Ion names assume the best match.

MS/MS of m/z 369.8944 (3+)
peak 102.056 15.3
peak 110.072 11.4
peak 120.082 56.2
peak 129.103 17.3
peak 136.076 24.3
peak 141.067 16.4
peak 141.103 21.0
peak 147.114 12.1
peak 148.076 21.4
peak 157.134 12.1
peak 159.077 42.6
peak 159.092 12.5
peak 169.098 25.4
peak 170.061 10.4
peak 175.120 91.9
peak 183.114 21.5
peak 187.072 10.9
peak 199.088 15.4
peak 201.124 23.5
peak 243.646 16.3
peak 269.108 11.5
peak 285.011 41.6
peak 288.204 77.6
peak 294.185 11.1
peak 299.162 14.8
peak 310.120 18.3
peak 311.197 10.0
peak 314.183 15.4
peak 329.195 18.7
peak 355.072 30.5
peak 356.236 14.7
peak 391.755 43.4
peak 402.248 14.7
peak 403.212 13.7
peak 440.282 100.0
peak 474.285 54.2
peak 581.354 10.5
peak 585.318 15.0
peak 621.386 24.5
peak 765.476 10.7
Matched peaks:
y1 175.120
y3 329.195
y6^2+ 356.236
y7^2+ 391.755
y8^2+ 440.282
y5-NH3 581.354
y7-NH3 765.476
a2 201.124
Rank 1: LDPALLRPGR
Probability correct: 40%
Lower-ranked matches: IDPALLRPGR, 40%; LDPALIRPGR, 20%
The sequence fits with Ile and with Leu.
Precursor neutral mass: 1106.661 Da

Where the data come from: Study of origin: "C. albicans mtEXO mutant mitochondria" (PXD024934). The biological material was derived from Candida albicans. Sample conditions: material: isolated mitochondria; extract: FASP trypsin digest. Digestion: trypsin. The fragmentation method was HCD, and the measurements were made on LTQ Orbitrap Elite.